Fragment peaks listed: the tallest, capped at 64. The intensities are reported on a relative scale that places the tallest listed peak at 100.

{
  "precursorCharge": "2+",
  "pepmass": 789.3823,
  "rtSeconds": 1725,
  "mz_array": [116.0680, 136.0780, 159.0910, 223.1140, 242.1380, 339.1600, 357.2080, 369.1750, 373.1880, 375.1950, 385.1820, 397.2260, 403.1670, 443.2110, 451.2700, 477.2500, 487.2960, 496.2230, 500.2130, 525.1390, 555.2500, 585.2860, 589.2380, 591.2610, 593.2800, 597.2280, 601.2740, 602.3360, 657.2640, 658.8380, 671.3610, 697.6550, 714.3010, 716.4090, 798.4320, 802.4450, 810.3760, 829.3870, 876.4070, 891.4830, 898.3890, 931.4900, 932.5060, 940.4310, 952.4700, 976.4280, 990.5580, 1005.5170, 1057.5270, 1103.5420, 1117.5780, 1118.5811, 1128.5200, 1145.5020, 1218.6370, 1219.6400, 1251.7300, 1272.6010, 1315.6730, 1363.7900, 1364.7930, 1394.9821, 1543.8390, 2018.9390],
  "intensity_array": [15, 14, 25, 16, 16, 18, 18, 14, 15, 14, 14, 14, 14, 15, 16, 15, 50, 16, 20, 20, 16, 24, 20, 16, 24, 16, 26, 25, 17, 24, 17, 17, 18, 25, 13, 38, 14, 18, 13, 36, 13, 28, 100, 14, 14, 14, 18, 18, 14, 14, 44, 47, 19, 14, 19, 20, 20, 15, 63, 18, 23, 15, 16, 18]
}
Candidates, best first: {"FDPTWESLDARQL": "99%"}
Molecular formula: C71H104N18O23 | Calculated monoisotopic mass: 1576.7522 Da | Intensity explained: 29% | Bond coverage: 7 of 12 | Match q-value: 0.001 | Protein: Plasma alpha-L-fucosidase (FUCA2, Q9BTY2) | Location: 34-46 | Precursor neutral mass: 1576.750 Da
Peak labels:
y4+	487.2960
y5+	602.3360
y7+	802.4450
y8+	931.4900
y9+	1117.5780
y10+	1218.6370
y11+	1315.6730
b8+	976.4280
internal WES	403.1670
internal DPTW	500.2130
immonium W	159.0910
y9+ iso1	1118.5811
y10+ iso1	1219.6400

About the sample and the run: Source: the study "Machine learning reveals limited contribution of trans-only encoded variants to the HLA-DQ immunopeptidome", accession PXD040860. The material is from Homo sapiens. Experimental condition: run type: fraction series; strain: IHW09093; material: HLA-homozygous B lymphoblastoid cells; medium: RPMI with 15% fetal bovine serum and sodium pyruvate; extract: HLA-DQ-bound peptides (SPVL3 antibody affinity eluate); fraction: RP-HPLC fraction 23. Peptides analyzed as is, no protease digest. The instrument used was TripleTOF 5600.